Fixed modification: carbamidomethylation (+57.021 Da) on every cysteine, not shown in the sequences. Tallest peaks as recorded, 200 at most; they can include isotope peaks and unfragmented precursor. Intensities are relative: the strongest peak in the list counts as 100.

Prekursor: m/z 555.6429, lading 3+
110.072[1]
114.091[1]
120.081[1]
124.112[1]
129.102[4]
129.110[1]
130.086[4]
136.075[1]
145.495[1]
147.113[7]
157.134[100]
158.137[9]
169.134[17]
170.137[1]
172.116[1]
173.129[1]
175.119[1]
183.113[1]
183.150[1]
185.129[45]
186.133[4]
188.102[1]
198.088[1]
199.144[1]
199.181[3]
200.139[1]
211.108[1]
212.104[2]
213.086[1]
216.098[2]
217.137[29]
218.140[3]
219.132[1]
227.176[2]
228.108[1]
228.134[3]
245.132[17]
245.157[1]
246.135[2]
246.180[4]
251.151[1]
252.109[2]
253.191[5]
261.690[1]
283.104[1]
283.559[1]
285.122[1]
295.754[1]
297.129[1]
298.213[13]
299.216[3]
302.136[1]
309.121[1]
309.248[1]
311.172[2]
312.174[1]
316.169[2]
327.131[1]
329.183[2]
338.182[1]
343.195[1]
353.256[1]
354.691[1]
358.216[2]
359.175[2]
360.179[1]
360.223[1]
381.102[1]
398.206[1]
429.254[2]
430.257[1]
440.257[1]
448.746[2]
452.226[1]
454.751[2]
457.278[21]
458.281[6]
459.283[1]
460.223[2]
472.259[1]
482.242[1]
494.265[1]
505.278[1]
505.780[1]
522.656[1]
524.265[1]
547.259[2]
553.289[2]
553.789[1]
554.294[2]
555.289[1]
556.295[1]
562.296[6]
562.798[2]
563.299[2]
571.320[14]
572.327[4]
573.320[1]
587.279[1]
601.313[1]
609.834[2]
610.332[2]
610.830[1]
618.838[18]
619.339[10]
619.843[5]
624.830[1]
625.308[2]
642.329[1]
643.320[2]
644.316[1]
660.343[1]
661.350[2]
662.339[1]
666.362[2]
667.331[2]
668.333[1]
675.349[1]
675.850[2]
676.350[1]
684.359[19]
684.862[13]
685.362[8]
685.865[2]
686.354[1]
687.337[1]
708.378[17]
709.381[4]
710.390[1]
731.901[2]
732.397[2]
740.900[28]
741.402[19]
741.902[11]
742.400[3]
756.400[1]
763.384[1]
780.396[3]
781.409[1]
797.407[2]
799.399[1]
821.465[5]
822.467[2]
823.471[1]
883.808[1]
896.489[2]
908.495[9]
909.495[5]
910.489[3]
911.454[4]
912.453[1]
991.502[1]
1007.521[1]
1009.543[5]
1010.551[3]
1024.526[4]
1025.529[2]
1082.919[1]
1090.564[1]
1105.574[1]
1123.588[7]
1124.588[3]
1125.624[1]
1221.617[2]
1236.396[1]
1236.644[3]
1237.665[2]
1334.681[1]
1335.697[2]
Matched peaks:
| m/z | ion |
|---|---|
| 147.113 | y1+ +K |
| 246.180 | y2+ +V |
| 360.223 | y3+ +N |
| 457.278 | y4+ +P |
| 571.320 | y5+ +N |
| 708.378 | y6+ +H |
| 354.691 | y6++ |
| 821.465 | y7+ +L |
| 908.495 | y8+ +S |
| 454.751 | y8++ |
| 1009.543 | y9+ +T |
| 505.278 | y9++ |
| 1123.588 | y10+ +N |
| 562.296 | y10++ |
| 618.838 | y11++ +L |
| 684.359 | y12++ +M |
| 740.900 | y13++ +I |
| 185.129 | b2+ +AI |
| 298.213 | b3+ +I |
| 429.254 | b4+ +M |
| 129.102 | y1-H2O+ |
| 130.086 | y1-NH3+ |
| 343.195 | y3-NH3+ |
| 1105.574 | y10-H2O+ |
| 553.289 | y10-H2O++ |
| 609.834 | y11-H2O++ |
| 675.349 | y12-H2O++ |
| 675.850 | y12-NH3++ |
| 731.901 | y13-H2O++ |
| 157.134 | a2+ |
| 188.102 | int. NT-CO |
| 198.088 | int. NT-H2O |
| 199.181 | int. II-CO |
| 200.139 | int. LN-CO |
| 212.104 | int. NP |
| 216.098 | int. NT |
| 217.137 | int. IM-CO |
| 227.176 | int. II |
| 228.134 | int. LN |
| 245.132 | int. IM |
| 251.151 | int. LH |
| 252.109 | int. HN |
| 311.172 | int. PNV |
| 329.183 | int. LNT |
| 338.182 | int. SLH |
| 358.216 | int. IIM |
| 359.175 | int. MLN |
| 452.226 | int. SLHN |
| 460.223 | int. MLNT |
| 472.259 | int. IMLN |
| 110.072 | H immonium |
| 158.137 | a2+ isotope |
| 186.133 | b2+ isotope |
| 218.140 | int. IM-CO isotope |
| 246.135 | int. IM isotope |
| 299.216 | b3+ isotope |
| 312.174 | int. PNV isotope |
| 360.179 | int. MLN isotope |
| 430.257 | b4+ isotope |
| 458.281 | y4+ isotope |
| 459.283 | y4+ 2nd isotope |
| 505.780 | y9++ isotope |
| 553.789 | y10-H2O++ isotope |
| 562.798 | y10++ isotope |
| 563.299 | y10++ 2nd isotope |
| 572.327 | y5+ isotope |
| 610.332 | y11-H2O++ isotope |
| 610.830 | y11-H2O++ 2nd isotope |
| 619.339 | y11++ isotope |
| 619.843 | y11++ 2nd isotope |
| 676.350 | y12-NH3++ isotope |
| 684.862 | y12++ isotope |
| 685.362 | y12++ 2nd isotope |
| 685.865 | y12++ 3rd isotope |
| 709.381 | y6+ isotope |
| 710.390 | y6+ 2nd isotope |
| 732.397 | y13-H2O++ isotope |
| 741.402 | y13++ isotope |
| 741.902 | y13++ 2nd isotope |
| 742.400 | y13++ 3rd isotope |
| 822.467 | y7+ isotope |
| 823.471 | y7+ 2nd isotope |
| 909.495 | y8+ isotope |
| 1010.551 | y9+ isotope |
| 1124.588 | y10+ isotope |
Putative peptide: AIIMLNTSLHNPNVK [near certain, 99%]
Calculated monoisotopic mass: 1663.9080 Da; Bonds covered: 13 of 14; From protein: Cytohesin-1 (CYTH1, Q15438); Position in protein: 192-206; Protein's organism: Homo sapiens; Residues the ladder does not order: A1-I2

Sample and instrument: Species: Homo sapiens. Note that fragmentation was by HCD.